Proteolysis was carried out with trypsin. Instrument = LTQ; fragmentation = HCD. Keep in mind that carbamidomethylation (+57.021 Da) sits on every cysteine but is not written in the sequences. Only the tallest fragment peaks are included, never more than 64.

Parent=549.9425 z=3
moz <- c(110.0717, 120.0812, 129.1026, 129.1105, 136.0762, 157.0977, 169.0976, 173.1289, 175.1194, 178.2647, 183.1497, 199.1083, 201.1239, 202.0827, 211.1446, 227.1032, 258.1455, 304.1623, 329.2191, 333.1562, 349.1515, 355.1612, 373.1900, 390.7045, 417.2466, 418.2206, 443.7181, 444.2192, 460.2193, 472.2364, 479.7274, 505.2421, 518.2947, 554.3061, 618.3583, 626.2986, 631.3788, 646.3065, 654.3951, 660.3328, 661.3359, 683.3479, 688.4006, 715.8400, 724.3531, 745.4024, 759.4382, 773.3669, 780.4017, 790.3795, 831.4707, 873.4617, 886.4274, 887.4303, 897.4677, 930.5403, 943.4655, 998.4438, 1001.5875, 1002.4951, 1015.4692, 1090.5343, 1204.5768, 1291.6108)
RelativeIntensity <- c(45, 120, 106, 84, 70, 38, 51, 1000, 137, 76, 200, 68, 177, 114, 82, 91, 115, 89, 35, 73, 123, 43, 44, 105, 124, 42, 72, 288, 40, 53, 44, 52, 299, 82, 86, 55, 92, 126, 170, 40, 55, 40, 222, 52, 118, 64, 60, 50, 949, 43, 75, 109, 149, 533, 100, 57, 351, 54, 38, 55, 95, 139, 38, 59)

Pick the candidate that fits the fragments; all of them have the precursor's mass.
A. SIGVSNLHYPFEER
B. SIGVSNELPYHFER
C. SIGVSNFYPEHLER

C
The b and y ions that match come to 9 for A, 10 for B and 16 for C.

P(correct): 99%
Ions assigned: 173.1289 a(2) | 780.4017 y(6) | 943.4655 y(7) | 201.1239 b(2) | 1090.5343 y(8) | 175.1194 y(1) | 646.3065 y(10)^2+ | 417.2466 y(3) | 349.1515 SNF internal | 120.0812 immonium F | 724.3531 y(12)^2+ | 258.1455 b(3) | 202.0827 SN internal | 129.1026 GV-CO internal | 390.7045 y(6)^2+ | 227.1032 PE internal | 304.1623 y(2) | 554.3061 y(4) | 136.0762 immonium Y | 199.1083 PE-CO internal | 1291.6108 y(10) | 472.2364 y(7)^2+ | 715.8400 y(12)-NH3^2+ | 110.0717 immonium H | 683.3479 y(5) | 157.0977 GV internal | 1204.5768 y(9)